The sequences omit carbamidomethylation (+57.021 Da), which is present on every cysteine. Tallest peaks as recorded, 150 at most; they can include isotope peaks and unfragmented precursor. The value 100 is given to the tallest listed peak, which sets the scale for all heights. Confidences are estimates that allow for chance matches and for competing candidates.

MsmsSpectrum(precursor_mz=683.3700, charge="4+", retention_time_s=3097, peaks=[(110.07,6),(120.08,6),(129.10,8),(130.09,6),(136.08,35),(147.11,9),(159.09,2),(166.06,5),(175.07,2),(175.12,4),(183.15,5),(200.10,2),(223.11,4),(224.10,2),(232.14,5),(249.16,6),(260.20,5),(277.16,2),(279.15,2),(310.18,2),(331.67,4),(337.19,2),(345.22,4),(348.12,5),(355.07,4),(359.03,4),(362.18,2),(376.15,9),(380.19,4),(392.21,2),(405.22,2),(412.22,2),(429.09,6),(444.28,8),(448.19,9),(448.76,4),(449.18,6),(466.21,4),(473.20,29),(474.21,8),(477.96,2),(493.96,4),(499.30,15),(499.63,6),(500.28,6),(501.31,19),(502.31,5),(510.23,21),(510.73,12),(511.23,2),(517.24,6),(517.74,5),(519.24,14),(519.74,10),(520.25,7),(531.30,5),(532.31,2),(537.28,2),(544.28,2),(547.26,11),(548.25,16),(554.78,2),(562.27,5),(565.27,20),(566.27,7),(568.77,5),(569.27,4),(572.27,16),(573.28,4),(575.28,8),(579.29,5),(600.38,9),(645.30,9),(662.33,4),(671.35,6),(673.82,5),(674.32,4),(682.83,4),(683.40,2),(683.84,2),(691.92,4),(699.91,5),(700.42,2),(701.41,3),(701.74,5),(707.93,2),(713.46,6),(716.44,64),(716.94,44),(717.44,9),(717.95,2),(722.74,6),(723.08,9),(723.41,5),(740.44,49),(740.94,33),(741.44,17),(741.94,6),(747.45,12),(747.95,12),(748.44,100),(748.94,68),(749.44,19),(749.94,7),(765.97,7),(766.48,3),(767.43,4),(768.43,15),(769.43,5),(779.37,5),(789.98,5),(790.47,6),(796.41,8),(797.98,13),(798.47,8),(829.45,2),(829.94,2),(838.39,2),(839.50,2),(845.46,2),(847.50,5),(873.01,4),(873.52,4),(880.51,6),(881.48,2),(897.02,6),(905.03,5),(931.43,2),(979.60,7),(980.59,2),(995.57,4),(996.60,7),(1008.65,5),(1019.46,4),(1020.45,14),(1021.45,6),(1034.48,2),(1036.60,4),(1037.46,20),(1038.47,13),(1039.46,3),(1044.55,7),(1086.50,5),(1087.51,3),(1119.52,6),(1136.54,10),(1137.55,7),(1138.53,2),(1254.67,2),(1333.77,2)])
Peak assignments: y1 = 147.11 | y2 = 260.20 | y4 = 444.28 | y5 = 501.31 | y6 = 600.38 | y7 = 713.46 | y10 = 1008.65 | y13 2+ = 699.91 | y14 2+ = 748.44 | y14 3+ = 499.30 | y15 2+ = 797.98 | y16 2+ = 847.50 | y17 2+ = 905.03 | y20 3+ = 722.74 | b2 = 200.10 | b4 = 466.21 | b5 = 565.27 | b6 = 662.33 | b6 2+ = 331.67 | b7 2+ = 380.19 | b9 = 1037.46 | b9 2+ = 519.24 | b10 = 1136.54 | b10 2+ = 568.77 | y1-H2O = 129.10 | y1-NH3 = 130.09 | y14-CH4SO 2+ = 716.44 | y15-CH4SO 2+ = 765.97 | b4-H2O = 448.19 | b4-NH3 = 449.18 | b5-H2O = 547.26 | b5-NH3 = 548.25 | b6-NH3 = 645.30 | b9-H2O = 1019.46 | b9-NH3 = 1020.45 | b9-H2O 2+ = 510.23 | b10-NH3 = 1119.52 | a5 = 537.28 | int. PYD = 376.15 | int. PPYD = 473.20 | int. PPYDV = 572.27 | immonium H = 110.07 | immonium Y = 136.08 | int. PPYD M+1 = 474.21 | y14 3+ M+1 = 499.63 | y5 M+1 = 502.31 | b9-H2O 2+ M+1 = 510.73 | b9-H2O 2+ M+2 = 511.23 | b9 2+ M+1 = 519.74 | b9 2+ M+2 = 520.25 | b10 2+ M+1 = 569.27 | int. PPYDV M+1 = 573.28 | y13 2+ M+1 = 700.42 | y14-CH4SO 2+ M+1 = 716.94 | y14-CH4SO 2+ M+2 = 717.44 | y20 3+ M+1 = 723.08 | y14 2+ M+1 = 748.94 | y14 2+ M+2 = 749.44 | y14 2+ M+3 = 749.94 | y15-CH4SO 2+ M+1 = 766.48 | y15 2+ M+1 = 798.47 | b9-NH3 M+1 = 1021.45 | b9 M+1 = 1038.47 | b10 M+1 = 1137.55
ID: QAEHVPPYDVVPSM(+15.99)RPVVLVGPSLK
Estimated confidence: 90%
Modifications: oxidation on M14; Monoisotopic mass: 2729.4575 Da; Share of listed intensity explained: 65%; Protein match: Voltage-dependent L-type calcium channel subunit beta-3 (CACNB3, P54284); Protein positions: 164-188; Protein's organism: Homo sapiens; Order taken from the database: Q1-A2, E3-H4, S13-R15, P16-V18, P22-S23

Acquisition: In terms of species, the sample is from Homo sapiens. Protease: trypsin. The data were collected using HCD fragmentation.